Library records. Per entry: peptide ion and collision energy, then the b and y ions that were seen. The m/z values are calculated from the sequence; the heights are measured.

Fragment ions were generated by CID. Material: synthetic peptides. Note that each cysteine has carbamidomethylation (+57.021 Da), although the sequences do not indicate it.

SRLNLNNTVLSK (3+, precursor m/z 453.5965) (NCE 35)
1. 147.113|7 = y1
2. 174.118|1 = y3 2+
3. 223.652|2 = y4 2+
4. 234.145|23 = y2
5. 236.137|1 = b4 2+
6. 244.140|5 = b2
7. 274.176|5 = y5 2+
8. 292.679|31 = b5 2+
9. 331.198|16 = y6 2+
10. 347.229|60 = y3
11. 349.701|100 = b6 2+
12. 357.224|4 = b3
13. 388.219|31 = y7 2+
14. 406.722|49 = b7 2+
15. 444.761|50 = y8 2+
16. 446.297|68 = y4
17. 471.267|31 = b4
18. 501.783|44 = y9 2+
19. 506.780|30 = b9 2+
20. 547.345|53 = y5
21. 558.325|14 = y10 2+
22. 563.322|15 = b10 2+
23. 584.352|36 = b5
24. 606.838|14 = b11 2+
25. 636.375|4 = y11 2+
26. 661.388|72 = y6
27. 698.394|20 = b6
28. 775.431|16 = y7
29. 812.437|2 = b7
30. 888.515|1 = y8
31. 913.485|2 = b8
32. 1012.553|1 = b9

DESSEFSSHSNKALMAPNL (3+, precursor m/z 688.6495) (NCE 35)
1. 245.077|3 = b2
2. 246.145|2 = y2
3. 332.109|1 = b3
4. 343.198|21 = y3
5. 414.235|9 = y4
6. 419.141|1 = b4
7. 429.249|2 = y8 2+
8. 486.271|1 = y9 2+
9. 503.691|2 = b9 2+
10. 529.787|2 = y10 2+
11. 545.275|4 = y5
12. 547.207|1 = b10 2+
13. 548.183|3 = b5
14. 598.316|2 = y11 2+
15. 641.832|4 = y12 2+
16. 658.359|5 = y6
17. 668.276|5 = b12 2+
18. 685.348|1 = y13 2+
19. 695.252|2 = b6
20. 703.795|3 = b13 2+
21. 729.396|2 = y7
22. 758.882|4 = y14 2+
23. 760.337|14 = b14 2+
24. 823.404|5 = y15 2+
25. 825.857|28 = b15 2+
26. 857.491|4 = y8
27. 861.375|87 = b16 2+
28. 866.920|7 = y16 2+
29. 869.316|6 = b8
30. 909.902|35 = b17 2+
31. 910.436|58 = y17 2+
32. 966.923|100 = b18 2+
33. 971.534|1 = y9
34. 974.957|1 = y18 2+
35. 1006.375|1 = b9
36. 1058.566|1 = y10
37. 1093.407|1 = b10
38. 1195.625|1 = y11
39. 1207.450|1 = b11
40. 1282.657|1 = y12
41. 1335.545|1 = b12
42. 1406.582|1 = b13
43. 1519.666|1 = b14
44. 1650.706|1 = b15
45. 1721.744|1 = b16

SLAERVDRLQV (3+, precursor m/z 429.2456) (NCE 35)
1. 201.123|47 = b2
2. 246.145|1 = y2
3. 258.169|1 = y4 2+
4. 272.160|3 = b3
5. 279.156|1 = b5 2+
6. 328.690|1 = b6 2+
7. 359.229|1 = y3
8. 365.216|1 = y6 2+
9. 386.203|1 = b7 2+
10. 443.267|4 = y7 2+
11. 464.254|1 = b8 2+
12. 515.330|1 = y4
13. 520.796|1 = b9 2+
14. 543.307|100 = y9 2+
15. 557.304|1 = b5
16. 584.825|24 = b10 2+
17. 599.849|12 = y10 2+
18. 630.357|2 = y5
19. 656.373|1 = b6
20. 729.425|1 = y6
21. 771.400|1 = b7

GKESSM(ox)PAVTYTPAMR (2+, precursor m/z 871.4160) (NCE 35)
1. 306.159|1 = y2
2. 315.166|1 = b3
3. 377.197|1 = y3
4. 402.198|1 = b4
5. 452.216|1 = b9 2+
6. 474.249|6 = y4
7. 489.230|1 = b5
8. 505.260|1 = y9 2+
9. 575.297|4 = y5
10. 584.271|1 = b11 2+
11. 627.305|1 = y11 2+
12. 636.266|5 = b6
13. 670.820|1 = y12 2+
14. 683.321|1 = b13 2+
15. 714.336|1 = y13 2+
16. 733.319|1 = b7
17. 738.360|4 = y6
18. 778.858|1 = y14 2+
19. 784.360|1 = b15 2+
20. 804.356|1 = b8
21. 839.408|100 = y7
22. 842.905|1 = y15 2+
23. 903.424|6 = b9
24. 938.476|4 = y8
25. 1004.472|2 = b10
26. 1009.514|2 = y9
27. 1106.566|31 = y10
28. 1167.535|1 = b11
29. 1253.602|4 = y11
30. 1268.583|3 = b12
31. 1340.634|2 = y12
32. 1365.635|1 = b13
33. 1427.666|3 = y13
34. 1436.673|1 = b14
35. 1556.708|1 = y14
36. 1567.713|1 = b15

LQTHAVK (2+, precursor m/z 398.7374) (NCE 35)
1. 147.113|1 = y1
2. 242.150|1 = b2
3. 246.181|1 = y2
4. 276.150|1 = b5 2+
5. 278.166|1 = y5 2+
6. 317.218|1 = y3
7. 325.685|1 = b6 2+
8. 342.195|100 = y6 2+
9. 343.198|2 = b3
10. 454.277|1 = y4
11. 480.257|1 = b4
12. 551.294|1 = b5
13. 555.325|1 = y5
14. 650.362|1 = b6
15. 683.383|22 = y6